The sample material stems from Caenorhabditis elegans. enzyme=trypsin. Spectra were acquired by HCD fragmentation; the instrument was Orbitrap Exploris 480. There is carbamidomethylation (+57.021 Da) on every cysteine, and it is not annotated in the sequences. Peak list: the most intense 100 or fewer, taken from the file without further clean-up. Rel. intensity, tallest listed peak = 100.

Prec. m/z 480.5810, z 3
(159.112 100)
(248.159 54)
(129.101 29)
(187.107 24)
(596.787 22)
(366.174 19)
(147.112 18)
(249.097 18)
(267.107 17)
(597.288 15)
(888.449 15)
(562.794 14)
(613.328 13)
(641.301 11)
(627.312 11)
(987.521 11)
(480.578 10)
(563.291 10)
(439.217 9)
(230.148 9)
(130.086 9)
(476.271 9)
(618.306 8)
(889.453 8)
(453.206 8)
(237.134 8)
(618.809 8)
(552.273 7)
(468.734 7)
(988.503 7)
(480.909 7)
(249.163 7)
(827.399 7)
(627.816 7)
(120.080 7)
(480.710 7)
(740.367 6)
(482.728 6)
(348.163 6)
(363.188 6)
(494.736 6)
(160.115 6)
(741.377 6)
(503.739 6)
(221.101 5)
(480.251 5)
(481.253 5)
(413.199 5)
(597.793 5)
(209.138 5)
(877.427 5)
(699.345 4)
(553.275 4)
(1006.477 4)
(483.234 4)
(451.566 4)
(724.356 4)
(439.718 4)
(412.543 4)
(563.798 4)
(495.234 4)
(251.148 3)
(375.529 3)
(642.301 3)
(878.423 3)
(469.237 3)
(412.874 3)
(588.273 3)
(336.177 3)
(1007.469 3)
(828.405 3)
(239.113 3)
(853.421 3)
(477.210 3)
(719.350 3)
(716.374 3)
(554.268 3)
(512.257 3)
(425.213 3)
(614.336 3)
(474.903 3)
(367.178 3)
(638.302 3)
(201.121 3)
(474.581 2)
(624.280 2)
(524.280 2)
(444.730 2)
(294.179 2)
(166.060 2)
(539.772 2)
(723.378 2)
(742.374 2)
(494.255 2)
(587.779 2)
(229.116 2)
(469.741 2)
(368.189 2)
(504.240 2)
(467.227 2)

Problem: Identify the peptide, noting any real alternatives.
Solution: SVEHVFQHLDTK 99%

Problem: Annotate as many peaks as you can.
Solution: 159.112 (a2), 248.159 (y2), 129.101 (y1-H2O), 187.107 (b2), 596.787 (b10^2+), 366.174 (int VEH), 147.112 (y1), 249.097 (int EH-H2O), 267.107 (int EH), 597.288 (b10^2+ isotope), 888.449 (y7), 562.794 (y9^2+), 613.328 (y5), 627.312 (y10^2+), 987.521 (y8), 480.578 (p^3+), 563.291 (y9^2+ isotope), 230.148 (y2-H2O), 130.086 (y1-NH3), 476.271 (y4), 618.306 (y10-H2O^2+), 889.453 (y7 isotope), 453.206 (b4), 237.134 (int HV), 618.809 (y10-H2O^2+ isotope), 552.273 (b5), 480.909 (p^3+ isotope), 249.163 (y2 isotope), 827.399 (b7), 627.816 (y10^2+ isotope), 120.080 (F immonium), 482.728 (b8^2+), 348.163 (int VEH-H2O), 363.188 (y3), 160.115 (a2 isotope), 597.793 (b10^2+ 2nd isotope), 209.138 (int HV-CO), 699.345 (b6), 553.275 (b5 isotope), 483.234 (b8^2+ isotope), 451.566 (y11^3+), 724.356 (y6-NH3), 563.798 (y9^2+ 2nd isotope), 251.148 (int HL), 375.529 (y9^3+), 588.273 (b10-NH3^2+), 828.405 (b7 isotope), 239.113 (int EH-CO), 512.257 (int HVFQ), 425.213 (a4), 614.336 (y5 isotope), 474.903 (p-NH3^3+), 367.178 (int VEH isotope), 638.302 (b11-H2O^2+), 201.121 (int VE-CO), 474.581 (p-H2O^3+), 524.280 (a5), 444.730 (y7^2+), 723.378 (y6-H2O), 587.779 (b10-H2O^2+), 229.116 (int VE)